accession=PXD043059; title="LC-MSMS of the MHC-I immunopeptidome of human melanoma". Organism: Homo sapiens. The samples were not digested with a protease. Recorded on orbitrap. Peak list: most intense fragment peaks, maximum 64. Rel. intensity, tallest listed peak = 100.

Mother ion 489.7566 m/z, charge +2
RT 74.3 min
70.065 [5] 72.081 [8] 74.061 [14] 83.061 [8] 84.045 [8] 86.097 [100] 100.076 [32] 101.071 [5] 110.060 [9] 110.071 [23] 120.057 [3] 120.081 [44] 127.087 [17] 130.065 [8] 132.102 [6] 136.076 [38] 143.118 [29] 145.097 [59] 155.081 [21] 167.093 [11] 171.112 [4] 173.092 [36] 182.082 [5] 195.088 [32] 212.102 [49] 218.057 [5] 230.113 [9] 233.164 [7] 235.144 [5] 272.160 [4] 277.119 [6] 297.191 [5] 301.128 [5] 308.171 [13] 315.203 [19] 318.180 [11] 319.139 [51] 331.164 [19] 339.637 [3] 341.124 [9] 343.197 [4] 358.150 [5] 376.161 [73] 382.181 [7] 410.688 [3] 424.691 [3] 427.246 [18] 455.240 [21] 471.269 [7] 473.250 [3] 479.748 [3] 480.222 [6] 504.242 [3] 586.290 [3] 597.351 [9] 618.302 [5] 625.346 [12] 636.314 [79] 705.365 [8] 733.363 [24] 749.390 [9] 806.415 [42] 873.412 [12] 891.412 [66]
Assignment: ATGIFIGHY
Estimated confidence: 0.99
Chemical formula: C47H67N11O12
Precursor error: +1.6 ppm
Bonds covered: 6 of 8
Protein match: Zinc transporter ZIP6 (SLC39A6, Q13433)
Measured neutral mass: 977.499 Da
Identified fragments:
- 74.06: imm. T
- 86.10: imm. L/I
- 110.07: imm. H
- 120.08: imm. F
- 136.08: imm. Y
- 143.12: internal GI-CO
- 145.10: a2
- 155.08: b2-H2O
- 167.09: internal GH-CO
- 171.11: internal GI
- 173.09: b2
- 182.08: y1
- 195.09: internal GH
- 212.10: b3-H2O
- 230.11: b3
- 272.16: internal TGI
- 301.13: y2-H2O
- 308.17: internal IGH
- 315.20: a4
- 318.18: internal GIF
- 319.14: y2
- 343.20: b4
- 358.15: y3-H2O
- 376.16: y3
- 455.24: internal FIGH
- 636.31: y5
- 749.39: y6
- 806.42: y7